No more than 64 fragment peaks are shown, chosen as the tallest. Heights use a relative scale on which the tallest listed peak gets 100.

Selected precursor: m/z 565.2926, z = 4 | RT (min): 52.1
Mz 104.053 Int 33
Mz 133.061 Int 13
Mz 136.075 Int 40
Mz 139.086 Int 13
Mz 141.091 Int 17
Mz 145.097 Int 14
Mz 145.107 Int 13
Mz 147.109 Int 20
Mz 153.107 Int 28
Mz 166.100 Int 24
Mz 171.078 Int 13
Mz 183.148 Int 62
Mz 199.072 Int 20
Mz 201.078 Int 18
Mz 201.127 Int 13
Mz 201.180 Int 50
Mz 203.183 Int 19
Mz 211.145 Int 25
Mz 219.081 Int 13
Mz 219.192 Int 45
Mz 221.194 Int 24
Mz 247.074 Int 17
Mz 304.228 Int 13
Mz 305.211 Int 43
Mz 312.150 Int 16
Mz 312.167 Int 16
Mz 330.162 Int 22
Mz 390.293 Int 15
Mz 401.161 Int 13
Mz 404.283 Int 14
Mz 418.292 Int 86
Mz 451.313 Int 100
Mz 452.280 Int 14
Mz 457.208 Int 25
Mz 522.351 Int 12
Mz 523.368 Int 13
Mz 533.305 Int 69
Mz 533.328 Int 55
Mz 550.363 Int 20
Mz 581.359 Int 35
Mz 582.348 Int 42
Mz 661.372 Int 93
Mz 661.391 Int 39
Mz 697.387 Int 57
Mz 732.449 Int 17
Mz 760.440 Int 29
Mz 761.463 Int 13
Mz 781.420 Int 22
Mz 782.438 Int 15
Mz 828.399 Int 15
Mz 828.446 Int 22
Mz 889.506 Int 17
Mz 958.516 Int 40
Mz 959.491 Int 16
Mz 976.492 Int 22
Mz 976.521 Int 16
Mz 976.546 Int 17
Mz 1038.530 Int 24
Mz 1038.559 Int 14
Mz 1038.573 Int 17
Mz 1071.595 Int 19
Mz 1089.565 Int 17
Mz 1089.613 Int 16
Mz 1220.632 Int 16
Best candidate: [+304.2054]-IDQVESLMPIMDMK[+304.2054]
Estimated confidence: confident, 99%
Mods: an iTRAQ 8-plex tag on the N-terminus and an iTRAQ 8-plex tag on K14
Chemical formula: C84[13C]14H168N22[15N]2O29S3
Bond coverage: 11 of 13
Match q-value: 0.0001
Stretches of unproven order: P9-M11
Labelled peaks:
Mz 104.053 Int 33 <imm. M>
Mz 133.061 Int 13 <?>
Mz 136.075 Int 40 <?>
Mz 139.086 Int 13 <?>
Mz 141.091 Int 17 <?>
Mz 145.097 Int 14 <?>
Mz 145.107 Int 13 <?>
Mz 147.109 Int 20 <?>
Mz 153.107 Int 28 <?>
Mz 166.100 Int 24 <?>
Mz 171.078 Int 13 <?>
Mz 183.148 Int 62 <?>
Mz 199.072 Int 20 <?>
Mz 201.078 Int 18 <?>
Mz 201.127 Int 13 <?>
Mz 201.180 Int 50 <?>
Mz 203.183 Int 19 <?>
Mz 211.145 Int 25 <?>
Mz 219.081 Int 13 <?>
Mz 219.192 Int 45 <?>
Mz 221.194 Int 24 <?>
Mz 247.074 Int 17 <?>
Mz 304.228 Int 13 <?>
Mz 305.211 Int 43 <intact tag>
Mz 312.150 Int 16 <?>
Mz 312.167 Int 16 <?>
Mz 330.162 Int 22 <?>
Mz 390.293 Int 15 <?>
Mz 401.161 Int 13 <?>
Mz 404.283 Int 14 <?>
Mz 418.292 Int 86 <b1>
Mz 451.313 Int 100 <y1>
Mz 452.280 Int 14 <?>
Mz 457.208 Int 25 <PIMD internal>
Mz 522.351 Int 12 <?>
Mz 523.368 Int 13 <?>
Mz 533.305 Int 69 <?>
Mz 533.328 Int 55 <b2>
Mz 550.363 Int 20 <?>
Mz 581.359 Int 35 <?>
Mz 582.348 Int 42 <y2>
Mz 661.372 Int 93 <?>
Mz 661.391 Int 39 <b3>
Mz 697.387 Int 57 <y3>
Mz 732.449 Int 17 <a4>
Mz 760.440 Int 29 <b4>
Mz 761.463 Int 13 <?>
Mz 781.420 Int 22 <?>
Mz 782.438 Int 15 <?>
Mz 828.399 Int 15 <?>
Mz 828.446 Int 22 <?>
Mz 889.506 Int 17 <b5>
Mz 958.516 Int 40 <b6-H2O>
Mz 959.491 Int 16 <b6-NH3>
Mz 976.492 Int 22 <?>
Mz 976.521 Int 16 <b6>
Mz 976.546 Int 17 <?>
Mz 1038.530 Int 24 <?>
Mz 1038.559 Int 14 <y6>
Mz 1038.573 Int 17 <?>
Mz 1071.595 Int 19 <b7-H2O>
Mz 1089.565 Int 17 <?>
Mz 1089.613 Int 16 <b7>
Mz 1220.632 Int 16 <b8>

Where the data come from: Sample from Arachis hypogaea. Conditions of this sample: run type: fraction series; material: shell; extract: high-pH reversed-phase peptide fraction; itraq channels: mixed treatment conditions. Digestion was done with trypsin. The instrument in this experiment was TripleTOF 5600.